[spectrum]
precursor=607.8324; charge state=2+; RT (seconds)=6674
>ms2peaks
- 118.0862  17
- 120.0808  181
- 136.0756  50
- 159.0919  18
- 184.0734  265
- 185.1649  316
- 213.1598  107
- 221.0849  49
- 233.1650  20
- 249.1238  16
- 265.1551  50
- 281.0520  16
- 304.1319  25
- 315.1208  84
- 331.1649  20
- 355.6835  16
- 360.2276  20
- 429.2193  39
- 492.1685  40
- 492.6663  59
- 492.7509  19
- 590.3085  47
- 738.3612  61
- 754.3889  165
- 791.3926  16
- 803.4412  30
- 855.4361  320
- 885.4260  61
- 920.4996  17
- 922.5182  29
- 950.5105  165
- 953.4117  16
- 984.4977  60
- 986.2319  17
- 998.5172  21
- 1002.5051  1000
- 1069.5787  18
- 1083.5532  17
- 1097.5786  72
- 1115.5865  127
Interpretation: VLFTGREFFV (secure)
PTMs: none
Precursor error: +0.6 ppm
Observed mass: 1213.650 Da
Residues the ladder does not order: G5-E7
Interpreted peaks:
118.0862  y1
120.0808  F immonium
185.1649  a2
213.1598  b2
249.1238  int. FT
265.1551  y2
360.2276  b3
492.7509  y8-H2O++
754.3889  y6
803.4412  b7
855.4361  y7
922.5182  a8
950.5105  b8
984.4977  y8-H2O
1002.5051  y8
1069.5787  a9
1097.5786  b9
1115.5865  y9

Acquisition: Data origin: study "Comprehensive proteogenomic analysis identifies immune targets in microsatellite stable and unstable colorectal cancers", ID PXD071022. Material from Homo sapiens was analysed. Sample details: material: primary tumor tissue (rectum); clinical group: rectum adenocarcinoma; extract: HLA class I peptides (W6/32 immunoprecipitation). The peptides were measured without protease digestion. Instrument: Orbitrap Ascend.